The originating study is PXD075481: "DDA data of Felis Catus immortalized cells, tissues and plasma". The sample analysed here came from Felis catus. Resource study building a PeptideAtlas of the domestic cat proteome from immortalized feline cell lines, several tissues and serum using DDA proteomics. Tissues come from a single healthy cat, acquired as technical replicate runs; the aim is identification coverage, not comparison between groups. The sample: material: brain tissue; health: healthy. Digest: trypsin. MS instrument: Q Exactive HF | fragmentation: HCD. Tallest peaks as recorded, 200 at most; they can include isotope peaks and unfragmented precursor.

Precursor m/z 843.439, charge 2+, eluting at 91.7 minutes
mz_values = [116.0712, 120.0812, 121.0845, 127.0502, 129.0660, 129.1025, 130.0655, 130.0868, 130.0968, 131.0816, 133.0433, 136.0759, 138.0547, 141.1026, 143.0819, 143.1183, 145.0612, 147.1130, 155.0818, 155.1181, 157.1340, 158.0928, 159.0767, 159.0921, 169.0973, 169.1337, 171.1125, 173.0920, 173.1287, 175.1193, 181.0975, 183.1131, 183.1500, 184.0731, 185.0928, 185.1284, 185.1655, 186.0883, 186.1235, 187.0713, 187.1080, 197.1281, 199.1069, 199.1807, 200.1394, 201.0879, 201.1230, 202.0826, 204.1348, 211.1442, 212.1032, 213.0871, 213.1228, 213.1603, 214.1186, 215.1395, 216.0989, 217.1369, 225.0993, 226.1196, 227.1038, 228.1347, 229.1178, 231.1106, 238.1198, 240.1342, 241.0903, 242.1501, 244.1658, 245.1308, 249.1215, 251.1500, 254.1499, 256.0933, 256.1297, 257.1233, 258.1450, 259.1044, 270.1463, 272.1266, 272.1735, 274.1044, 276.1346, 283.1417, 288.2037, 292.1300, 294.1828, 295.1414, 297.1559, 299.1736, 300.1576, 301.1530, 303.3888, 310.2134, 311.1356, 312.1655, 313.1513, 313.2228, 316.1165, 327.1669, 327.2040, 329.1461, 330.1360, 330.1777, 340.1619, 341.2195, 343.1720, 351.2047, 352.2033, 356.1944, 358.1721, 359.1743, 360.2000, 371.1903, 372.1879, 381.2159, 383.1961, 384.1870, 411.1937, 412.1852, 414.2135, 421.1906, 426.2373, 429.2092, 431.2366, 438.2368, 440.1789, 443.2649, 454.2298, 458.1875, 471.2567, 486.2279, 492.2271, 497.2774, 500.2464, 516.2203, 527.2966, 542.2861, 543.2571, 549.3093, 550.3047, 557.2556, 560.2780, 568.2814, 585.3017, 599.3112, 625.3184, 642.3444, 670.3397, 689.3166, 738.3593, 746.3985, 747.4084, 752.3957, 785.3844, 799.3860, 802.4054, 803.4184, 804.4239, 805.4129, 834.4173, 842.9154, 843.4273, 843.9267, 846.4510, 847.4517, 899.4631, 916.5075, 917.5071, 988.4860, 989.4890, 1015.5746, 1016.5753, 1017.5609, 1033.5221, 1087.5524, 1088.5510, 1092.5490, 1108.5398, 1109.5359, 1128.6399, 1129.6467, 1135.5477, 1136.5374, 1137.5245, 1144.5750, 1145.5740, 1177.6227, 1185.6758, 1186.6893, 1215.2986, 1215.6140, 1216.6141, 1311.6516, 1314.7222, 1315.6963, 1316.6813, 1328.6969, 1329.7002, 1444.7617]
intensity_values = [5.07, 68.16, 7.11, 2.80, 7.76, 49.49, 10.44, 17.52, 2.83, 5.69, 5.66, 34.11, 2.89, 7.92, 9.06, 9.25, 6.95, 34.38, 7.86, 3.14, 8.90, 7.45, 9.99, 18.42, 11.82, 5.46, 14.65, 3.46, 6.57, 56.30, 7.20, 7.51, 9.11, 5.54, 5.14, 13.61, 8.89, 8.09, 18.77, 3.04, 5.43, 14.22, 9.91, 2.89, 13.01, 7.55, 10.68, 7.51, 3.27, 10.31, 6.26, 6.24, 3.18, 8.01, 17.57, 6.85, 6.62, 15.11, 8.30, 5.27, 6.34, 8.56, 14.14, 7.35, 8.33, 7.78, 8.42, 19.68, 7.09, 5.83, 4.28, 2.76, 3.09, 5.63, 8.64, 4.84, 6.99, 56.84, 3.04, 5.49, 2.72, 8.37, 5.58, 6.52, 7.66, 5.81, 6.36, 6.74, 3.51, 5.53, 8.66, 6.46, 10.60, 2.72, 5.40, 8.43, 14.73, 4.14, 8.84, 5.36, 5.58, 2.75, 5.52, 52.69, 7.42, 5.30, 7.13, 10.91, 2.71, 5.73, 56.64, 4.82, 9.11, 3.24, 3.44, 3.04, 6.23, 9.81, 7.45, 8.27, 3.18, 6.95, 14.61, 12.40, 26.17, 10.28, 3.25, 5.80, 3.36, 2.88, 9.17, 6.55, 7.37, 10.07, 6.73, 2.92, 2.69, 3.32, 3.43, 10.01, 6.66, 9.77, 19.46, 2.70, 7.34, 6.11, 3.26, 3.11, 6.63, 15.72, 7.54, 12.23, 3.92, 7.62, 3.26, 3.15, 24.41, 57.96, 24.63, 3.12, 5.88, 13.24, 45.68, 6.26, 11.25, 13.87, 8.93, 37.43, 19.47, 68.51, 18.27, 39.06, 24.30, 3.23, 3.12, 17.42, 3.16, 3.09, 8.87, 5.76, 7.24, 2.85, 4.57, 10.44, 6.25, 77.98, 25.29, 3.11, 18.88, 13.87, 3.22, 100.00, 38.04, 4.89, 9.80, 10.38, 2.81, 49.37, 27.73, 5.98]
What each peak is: b2-18 127.0502; b2 145.0612; y1-17 158.0928; imm. W 159.0921; y1 175.1193; internal-AGV 228.1347; a3 231.1106; b3-18 241.0903; internal-IAG 242.1501; internal-AGQ 257.1233; b3 259.1044; internal-SNV-18 283.1417; internal-SNV 301.1530; internal-NVI 327.2040; a4 330.1777; b4-18 340.1619; internal-VIAG 341.2195; y3-17 343.1720; b4 358.1721; b4+i 359.1743; y3 360.2000; y4-17 414.2135; y4 431.2366; a5 443.2649; b5-17 454.2298; b5 471.2567; y8-17(2+) 486.2279; y5-17 543.2571; y5 560.2780; b7 599.3112; y6 689.3166; y7-17 785.3844; y7 802.4054; y8 988.4860; y8+i 989.4890; y9 1087.5524; y9+i 1088.5510; y10 1144.5750; y10+i 1145.5740; y11 1215.6140; y11+i 1216.6141; y12 1328.6969; y12+i 1329.7002
Interpretation: GSNVIAGVWLEEAGQR
ID confidence: confident, 99%
Intensity explained: 38% | Cleavages seen: 13 of 15 | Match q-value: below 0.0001 | Protein match: Plectin (PYGM, A0ABI7VTX6) | Protein's organism: Felis catus | Order not shown by the fragments: G1-S2, G14-Q15